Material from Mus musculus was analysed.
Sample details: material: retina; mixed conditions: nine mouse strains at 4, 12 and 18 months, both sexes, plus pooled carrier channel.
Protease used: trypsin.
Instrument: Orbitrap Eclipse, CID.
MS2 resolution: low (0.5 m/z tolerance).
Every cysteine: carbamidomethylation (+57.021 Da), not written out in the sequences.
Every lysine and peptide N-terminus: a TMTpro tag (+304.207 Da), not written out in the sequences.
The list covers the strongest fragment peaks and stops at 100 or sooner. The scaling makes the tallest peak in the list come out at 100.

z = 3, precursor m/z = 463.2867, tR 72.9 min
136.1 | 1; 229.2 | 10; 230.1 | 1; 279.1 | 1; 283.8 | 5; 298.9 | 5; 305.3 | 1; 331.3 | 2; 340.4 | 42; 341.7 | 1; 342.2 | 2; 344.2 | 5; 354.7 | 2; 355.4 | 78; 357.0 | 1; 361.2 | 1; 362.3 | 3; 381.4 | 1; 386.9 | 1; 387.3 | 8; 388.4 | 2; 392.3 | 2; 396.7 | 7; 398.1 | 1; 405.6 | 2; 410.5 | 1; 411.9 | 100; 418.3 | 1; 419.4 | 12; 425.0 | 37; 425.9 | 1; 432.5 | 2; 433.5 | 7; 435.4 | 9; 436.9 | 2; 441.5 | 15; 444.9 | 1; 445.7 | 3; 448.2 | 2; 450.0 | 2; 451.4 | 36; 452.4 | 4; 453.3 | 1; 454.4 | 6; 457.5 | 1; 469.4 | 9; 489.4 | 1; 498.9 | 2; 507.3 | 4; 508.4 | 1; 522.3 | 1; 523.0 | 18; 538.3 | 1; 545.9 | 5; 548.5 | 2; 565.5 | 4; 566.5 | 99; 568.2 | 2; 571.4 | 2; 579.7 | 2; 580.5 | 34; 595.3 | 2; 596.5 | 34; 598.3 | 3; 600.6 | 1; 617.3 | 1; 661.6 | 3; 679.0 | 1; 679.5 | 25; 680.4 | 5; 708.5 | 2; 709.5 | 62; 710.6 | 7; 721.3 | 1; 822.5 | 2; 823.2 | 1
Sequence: FSGLIDK
Estimated confidence: 0.60
Runners-up: FSGLDIK - 0.15
The peaks leave doubt about the order of one residue pair.
Annotation for the first candidate: [(283.8, "y2 2+"), (340.4, "y3 2+"), (355.4, "b4 2+"), (411.9, "b5 2+"), (451.4, "y1"), (452.4, "b1"), (453.3, "b1 isotope"), (548.5, "y2-H2O"), (566.5, "y2"), (596.5, "b3"), (661.6, "y3-H2O"), (679.5, "y3"), (680.4, "y3 isotope"), (709.5, "b4"), (710.6, "b4 isotope"), (822.5, "b5")]